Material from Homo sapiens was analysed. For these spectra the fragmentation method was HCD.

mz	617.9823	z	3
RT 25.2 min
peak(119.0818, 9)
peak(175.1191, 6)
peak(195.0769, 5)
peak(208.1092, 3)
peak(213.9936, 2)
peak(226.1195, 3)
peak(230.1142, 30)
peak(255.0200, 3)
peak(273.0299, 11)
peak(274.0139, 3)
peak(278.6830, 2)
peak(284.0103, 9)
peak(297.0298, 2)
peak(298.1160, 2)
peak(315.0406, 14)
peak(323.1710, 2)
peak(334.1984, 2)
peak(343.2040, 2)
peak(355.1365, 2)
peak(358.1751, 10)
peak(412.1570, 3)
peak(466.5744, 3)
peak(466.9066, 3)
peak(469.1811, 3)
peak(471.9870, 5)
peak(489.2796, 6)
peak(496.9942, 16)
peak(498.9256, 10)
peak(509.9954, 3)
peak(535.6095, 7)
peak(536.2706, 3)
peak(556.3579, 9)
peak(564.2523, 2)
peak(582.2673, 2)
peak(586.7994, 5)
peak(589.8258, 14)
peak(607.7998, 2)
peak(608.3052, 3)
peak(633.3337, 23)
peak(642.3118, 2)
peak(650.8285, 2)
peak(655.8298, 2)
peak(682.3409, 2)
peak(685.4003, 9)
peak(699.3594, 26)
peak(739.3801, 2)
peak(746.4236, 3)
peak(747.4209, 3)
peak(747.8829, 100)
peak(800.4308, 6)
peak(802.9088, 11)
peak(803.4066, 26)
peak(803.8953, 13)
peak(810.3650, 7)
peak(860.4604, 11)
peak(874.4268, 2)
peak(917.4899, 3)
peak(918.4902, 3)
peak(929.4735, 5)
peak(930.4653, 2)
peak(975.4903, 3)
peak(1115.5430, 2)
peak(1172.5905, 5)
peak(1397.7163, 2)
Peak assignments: 175.1191 y1 | 226.1195 internal-QP | 230.1142 b2 | 278.6830 y5++ | 323.1710 internal-QPP | 334.1984 y6-H2O++ | 343.2040 y6++ | 358.1751 b3 | 498.9256 y14+++ | 556.3579 y5 | 586.7994 y11++ | 642.3118 y12-NH3++ | 650.8285 y12++ | 685.4003 y6 | 699.3594 y13++ | 747.8829 y14++ | 800.4308 y7 | 802.9088 y15-H2O++ | 803.4066 y15-NH3++ | 929.4735 y8 | 1172.5905 y11 | 1397.7163 y13
Sequence: TQQPPQGSVEDEGPKVR (prob. 99%)
Chemical formula: C77H126N24O29; Calculated monoisotopic mass: 1850.9123 Da; Mass error: +6.9 ppm; Source protein: NHS-like protein 2 (NHSL2, Q5HYW2); Location: 963-979; Order not shown by the fragments: T1-Q2, G7-V9, G13-V16